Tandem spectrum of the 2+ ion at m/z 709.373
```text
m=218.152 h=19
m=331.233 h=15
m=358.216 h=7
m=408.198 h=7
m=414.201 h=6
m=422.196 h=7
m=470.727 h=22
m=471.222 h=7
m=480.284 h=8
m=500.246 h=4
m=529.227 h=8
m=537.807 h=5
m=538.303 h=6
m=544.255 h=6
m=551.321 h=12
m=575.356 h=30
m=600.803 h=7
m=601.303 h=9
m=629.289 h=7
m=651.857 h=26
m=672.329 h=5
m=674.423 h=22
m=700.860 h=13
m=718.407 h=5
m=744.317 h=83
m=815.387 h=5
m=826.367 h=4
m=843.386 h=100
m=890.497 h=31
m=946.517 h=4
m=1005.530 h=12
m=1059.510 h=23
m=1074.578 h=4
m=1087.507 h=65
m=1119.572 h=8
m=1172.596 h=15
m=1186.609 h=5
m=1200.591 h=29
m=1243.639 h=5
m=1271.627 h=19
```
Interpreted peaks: 218.152: y(2), 331.233: y(3), 358.216: int. PFI, 422.196: b(7)^2, 470.727: b(8)^2, 500.246: b(4), 537.807: y(9)^2, 544.255: b(9)^2, 575.356: y(5), 600.803: b(10)^2, 601.303: b(10)^2 13C, 629.289: b(5), 651.857: y(11)^2, 674.423: y(6), 700.860: p-NH3^2, 744.317: b(6), 815.387: a(7), 843.386: b(7), 1059.510: a(9), 1087.507: b(9), 1172.596: a(10), 1186.609: y(10)-NH3, 1200.591: b(10), 1243.639: a(11), 1271.627: b(11)
Leading candidate: DVEREDVPFIAK
Match confidence: 0.99
Mods: none; Molecular formula: C63H100N16O21; Theoretical neutral mass: 1416.7249 Da; Explained intensity: 81%; Bonds covered: 10 of 11; Neutral mass: 1416.731 Da; Residues the ladder does not order: V2-E3

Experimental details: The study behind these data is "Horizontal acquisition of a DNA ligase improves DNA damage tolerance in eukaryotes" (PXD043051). The sample was obtained from Adineta vaga. Recorded for this sample: material: whole animal soluble protein extract. Digestion of the proteins employed trypsin. Instrument for these spectra: timsTOF Pro.